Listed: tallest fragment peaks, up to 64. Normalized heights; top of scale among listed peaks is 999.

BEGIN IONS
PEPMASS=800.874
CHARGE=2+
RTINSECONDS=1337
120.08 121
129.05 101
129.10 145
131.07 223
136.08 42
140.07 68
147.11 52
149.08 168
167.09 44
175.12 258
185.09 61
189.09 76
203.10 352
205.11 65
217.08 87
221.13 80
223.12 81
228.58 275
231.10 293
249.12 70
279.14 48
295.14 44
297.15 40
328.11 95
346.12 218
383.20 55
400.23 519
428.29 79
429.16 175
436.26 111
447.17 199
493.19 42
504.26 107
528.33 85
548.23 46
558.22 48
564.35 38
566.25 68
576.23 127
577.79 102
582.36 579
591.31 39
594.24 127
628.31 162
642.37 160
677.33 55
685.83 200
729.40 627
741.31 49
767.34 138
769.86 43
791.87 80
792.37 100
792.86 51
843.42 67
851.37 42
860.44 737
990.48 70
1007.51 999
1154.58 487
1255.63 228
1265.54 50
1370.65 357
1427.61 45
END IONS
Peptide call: TEDTFFMSNKPQR
Assignment confidence: confident
Modifications: none | Molecular formula: C69H105N19O23S | Intensity explained: 73% | Bond coverage: 10 of 12 | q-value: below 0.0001 | Protein: Centrosomal protein of 192 kDa (CEP192, Q8TEP8)
Matched peaks:
- 120.08: F immonium
- 175.12: y1+
- 189.09: int DT-CO
- 203.10: a2+
- 217.08: int DT
- 221.13: int TF-CO
- 231.10: b2+
- 249.12: int TF
- 295.14: int FF
- 328.11: b3-H2O+
- 346.12: b3+
- 383.20: y3-NH3+
- 400.23: y3+
- 429.16: b4-H2O+
- 447.17: b4+
- 493.19: int EDTF
- 504.26: y8++
- 528.33: y4+
- 566.25: a5+
- 576.23: b5-H2O+
- 577.79: y9++
- 594.24: b5+
- 628.31: y10++
- 642.37: y5+
- 685.83: y11++
- 729.40: y6+
- 741.31: b6+
- 791.87: precursor-H2O++
- 792.37: precursor-NH3++
- 843.42: y7-NH3+
- 860.44: y7+
- 990.48: y8-NH3+
- 1007.51: y8+
- 1154.58: y9+
- 1255.63: y10+
- 1370.65: y11+

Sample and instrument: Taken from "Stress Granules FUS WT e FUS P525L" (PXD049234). Sample species: Homo sapiens. Experimental condition: material: stress granule immunoprecipitate; genotype: FUS wild type; treatment: anti-GFP pull-down (GFP-G3BP1); stress: sodium arsenite 0.5 mM. Digestion protease: trypsin. Spectra were recorded on Orbitrap Exploris 480 using HCD fragmentation.